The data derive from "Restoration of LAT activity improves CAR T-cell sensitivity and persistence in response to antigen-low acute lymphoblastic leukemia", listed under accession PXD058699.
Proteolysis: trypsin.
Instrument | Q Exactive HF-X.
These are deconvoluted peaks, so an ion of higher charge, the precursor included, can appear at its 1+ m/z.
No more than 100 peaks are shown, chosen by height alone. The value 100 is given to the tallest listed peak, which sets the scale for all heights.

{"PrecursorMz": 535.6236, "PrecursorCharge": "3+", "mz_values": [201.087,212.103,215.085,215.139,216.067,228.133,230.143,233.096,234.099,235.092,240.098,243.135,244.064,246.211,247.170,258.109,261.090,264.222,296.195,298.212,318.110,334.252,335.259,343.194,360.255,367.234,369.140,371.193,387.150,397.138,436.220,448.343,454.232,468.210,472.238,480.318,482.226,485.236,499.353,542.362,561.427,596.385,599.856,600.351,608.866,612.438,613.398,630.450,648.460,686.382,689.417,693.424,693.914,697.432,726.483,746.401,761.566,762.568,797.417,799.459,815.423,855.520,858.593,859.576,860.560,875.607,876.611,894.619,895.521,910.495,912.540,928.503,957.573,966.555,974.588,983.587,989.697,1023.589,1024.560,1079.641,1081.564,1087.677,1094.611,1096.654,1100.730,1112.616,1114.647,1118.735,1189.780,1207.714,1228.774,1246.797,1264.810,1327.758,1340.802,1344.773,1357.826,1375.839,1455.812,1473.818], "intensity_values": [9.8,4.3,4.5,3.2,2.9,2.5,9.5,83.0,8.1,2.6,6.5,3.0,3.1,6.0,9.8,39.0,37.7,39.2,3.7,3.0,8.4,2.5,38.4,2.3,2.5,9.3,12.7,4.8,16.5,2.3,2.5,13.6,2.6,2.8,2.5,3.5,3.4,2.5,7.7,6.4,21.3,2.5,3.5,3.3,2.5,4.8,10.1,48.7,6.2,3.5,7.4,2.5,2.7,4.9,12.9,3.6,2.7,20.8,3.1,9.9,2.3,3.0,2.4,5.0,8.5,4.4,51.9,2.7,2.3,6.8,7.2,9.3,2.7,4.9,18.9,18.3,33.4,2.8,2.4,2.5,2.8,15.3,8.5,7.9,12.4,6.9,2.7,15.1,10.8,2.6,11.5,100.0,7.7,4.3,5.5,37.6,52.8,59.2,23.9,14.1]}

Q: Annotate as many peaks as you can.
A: y12-H3PO4 at 1246.797 | a2 at 233.096 | y13-H3PO4 at 1375.839 | y8-H3PO4 at 876.611 | y6-H3PO4 at 630.450 | y2 at 264.222 | int(EGA) at 258.109 | y3 at 335.259 | b2 at 261.090 | y12 at 1344.773 | y9-H3PO4 at 989.697 | y13-H2O at 1455.812 | y5 at 561.427 | y7-H3PO4 at 762.568 | y8 at 974.588 | int(EGAE) at 387.150 | y9 at 1087.677 | y10-H3PO4 at 1118.735 | y13 at 1473.818 | y4 at 448.343 | y11-H3PO4 at 1189.780 | int(NK[Label:2H(4)]) at 247.170 | int(AE) at 201.087 | b3 at 318.110 | a2 isotope at 234.099 | int(EGA-H2O) at 240.098 | y2-H2O at 246.211 | int(GAEI) at 371.193 | y12-NH3 at 1327.758 | y10-H2O 2+ at 599.856 | int(EI-CO) at 215.139 | int(EI) at 243.135 | int(LLA) at 298.212 | int(INK[Label:2H(4)]) at 360.255 | int(IN) at 228.133 | y10 2+ at 608.866

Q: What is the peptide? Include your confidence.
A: MEGAEINK[Label:2H(4)]S[Phospho]LLALK[Label:2H(4)], 99%

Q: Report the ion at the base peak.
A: m/z 1246.797 is y12-H3PO4: the last 12 residues (GAEINKSLLALK), charge 1+ after loss of phosphoric acid.